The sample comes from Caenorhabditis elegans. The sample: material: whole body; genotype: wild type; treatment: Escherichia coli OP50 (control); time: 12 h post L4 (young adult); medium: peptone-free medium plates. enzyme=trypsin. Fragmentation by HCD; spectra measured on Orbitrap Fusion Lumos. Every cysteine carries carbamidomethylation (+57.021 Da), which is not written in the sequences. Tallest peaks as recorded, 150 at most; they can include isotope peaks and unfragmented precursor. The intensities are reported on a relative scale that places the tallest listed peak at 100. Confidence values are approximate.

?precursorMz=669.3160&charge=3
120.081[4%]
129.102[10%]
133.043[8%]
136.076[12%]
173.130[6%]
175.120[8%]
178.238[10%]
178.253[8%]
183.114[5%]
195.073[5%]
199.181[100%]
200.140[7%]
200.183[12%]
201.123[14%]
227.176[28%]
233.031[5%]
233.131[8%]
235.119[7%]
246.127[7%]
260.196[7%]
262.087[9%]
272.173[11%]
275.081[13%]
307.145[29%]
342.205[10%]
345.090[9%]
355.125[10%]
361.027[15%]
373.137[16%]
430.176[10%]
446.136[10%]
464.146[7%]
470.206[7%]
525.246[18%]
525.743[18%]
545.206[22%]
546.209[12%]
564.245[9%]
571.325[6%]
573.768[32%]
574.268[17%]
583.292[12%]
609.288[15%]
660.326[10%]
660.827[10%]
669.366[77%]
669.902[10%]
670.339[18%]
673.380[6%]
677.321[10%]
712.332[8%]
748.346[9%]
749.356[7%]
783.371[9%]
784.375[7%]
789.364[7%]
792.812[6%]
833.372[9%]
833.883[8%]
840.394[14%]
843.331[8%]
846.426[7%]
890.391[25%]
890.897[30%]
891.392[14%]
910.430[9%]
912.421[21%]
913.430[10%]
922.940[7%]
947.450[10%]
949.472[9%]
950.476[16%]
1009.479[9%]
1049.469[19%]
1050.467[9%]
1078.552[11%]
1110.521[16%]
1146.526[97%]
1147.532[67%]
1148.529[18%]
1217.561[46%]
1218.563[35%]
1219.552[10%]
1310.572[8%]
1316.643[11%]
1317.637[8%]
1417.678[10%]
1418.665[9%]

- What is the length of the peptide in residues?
  The peptide is 17 residues long.

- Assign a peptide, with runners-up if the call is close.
  LLDSCTVAPHEAELYCK
Certainty: very strong
Alternatives: none

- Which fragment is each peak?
  129.102 (y(1)-H2O); 133.043 (imm(C(cam))); 136.076 (imm(Y)); 173.130 (internal TV-CO); 183.114 (internal TV-H2O); 199.181 (a(2)); 200.183 (a(2) 13C); 201.123 (internal TV); 227.176 (b(2)); 235.119 (internal PH); 262.087 (internal CT); 307.145 (y(2)); 342.205 (b(3)); 464.146 (internal DSCT); 470.206 (y(3)); 525.246 (y(8)^2+); 525.743 (y(8)^2+ 13C); 564.245 (internal PHEAE); 573.768 (y(9)^2+); 574.268 (y(9)^2+ 13C); 583.292 (y(4)); 609.288 (y(10)^2+); 712.332 (y(5)); 783.371 (y(6)); 784.375 (y(6) 13C); 789.364 (y(13)^2+); 890.391 (y(15)^2+); 890.897 (y(15)^2+ 13C); 891.392 (y(15)^2+ 13C2); 912.421 (y(7)); 913.430 (y(7) 13C); 1049.469 (y(8)); 1050.467 (y(8) 13C); 1146.526 (y(9)); 1147.532 (y(9) 13C); 1148.529 (y(9) 13C2); 1217.561 (y(10)); 1218.563 (y(10) 13C); 1316.643 (y(11)); 1317.637 (y(11) 13C); 1417.678 (y(12))

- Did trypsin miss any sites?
  Missed sites: 0.

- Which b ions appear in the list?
  b2 and b3.

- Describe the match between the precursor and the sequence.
  Referenced to the computed m/z of 669.3168, the error is -1.2 ppm.